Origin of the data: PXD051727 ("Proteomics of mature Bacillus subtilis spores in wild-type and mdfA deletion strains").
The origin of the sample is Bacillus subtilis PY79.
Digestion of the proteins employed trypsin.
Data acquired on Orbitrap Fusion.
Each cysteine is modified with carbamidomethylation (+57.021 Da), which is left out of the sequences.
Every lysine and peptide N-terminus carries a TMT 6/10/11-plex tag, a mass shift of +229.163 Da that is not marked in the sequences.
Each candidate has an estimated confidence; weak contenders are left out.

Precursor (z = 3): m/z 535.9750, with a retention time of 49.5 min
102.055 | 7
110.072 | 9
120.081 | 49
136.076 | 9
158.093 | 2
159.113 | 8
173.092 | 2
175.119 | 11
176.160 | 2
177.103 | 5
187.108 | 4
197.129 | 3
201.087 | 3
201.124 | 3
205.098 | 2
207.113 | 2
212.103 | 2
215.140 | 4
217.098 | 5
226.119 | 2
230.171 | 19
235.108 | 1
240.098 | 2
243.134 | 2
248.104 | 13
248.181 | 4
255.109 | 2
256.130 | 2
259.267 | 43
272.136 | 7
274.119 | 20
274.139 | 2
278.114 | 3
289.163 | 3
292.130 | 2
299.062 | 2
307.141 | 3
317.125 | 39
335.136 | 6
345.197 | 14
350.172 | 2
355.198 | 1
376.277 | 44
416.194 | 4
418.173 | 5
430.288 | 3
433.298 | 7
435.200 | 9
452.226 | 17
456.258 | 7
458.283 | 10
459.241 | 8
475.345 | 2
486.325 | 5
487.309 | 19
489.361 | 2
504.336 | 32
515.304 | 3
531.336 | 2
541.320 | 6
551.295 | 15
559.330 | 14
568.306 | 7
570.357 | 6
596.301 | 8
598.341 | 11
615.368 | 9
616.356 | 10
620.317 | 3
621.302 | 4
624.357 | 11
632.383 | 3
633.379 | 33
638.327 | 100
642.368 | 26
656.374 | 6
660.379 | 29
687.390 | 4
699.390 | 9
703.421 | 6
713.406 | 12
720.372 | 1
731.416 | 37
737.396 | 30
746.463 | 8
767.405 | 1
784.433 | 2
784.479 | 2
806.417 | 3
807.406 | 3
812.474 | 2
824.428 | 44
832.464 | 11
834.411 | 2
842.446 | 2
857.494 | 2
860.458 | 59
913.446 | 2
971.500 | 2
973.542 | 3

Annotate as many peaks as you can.
376.277 y1
504.336 y2
633.379 y3
746.463 y4
345.197 b1
458.283 b2
559.330 b3
660.379 b4
731.416 b5
860.458 b6
973.542 b7
486.325 y2-H2O
487.309 y2-NH3
615.368 y3-H2O
616.356 y3-NH3
857.494 y5-H2O
541.320 b3-H2O
642.368 b4-H2O
713.406 b5-H2O
842.446 b6-H2O
430.288 a2
531.336 a3
632.383 a4
703.421 a5
832.464 a6
256.130 internal-TTA-H2O
274.139 internal-TTA
102.055 Imm-E
230.171 intact tag

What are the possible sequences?
DLTTAEIEQK (99%)

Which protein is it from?
Large ribosomal subunit protein uL29 (rpmC, P12873), residues 8 to 17.

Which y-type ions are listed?
y1, y2, y3 and y4.

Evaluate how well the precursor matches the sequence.
The theoretical m/z is 535.9748, which gives an error of +0.3 ppm.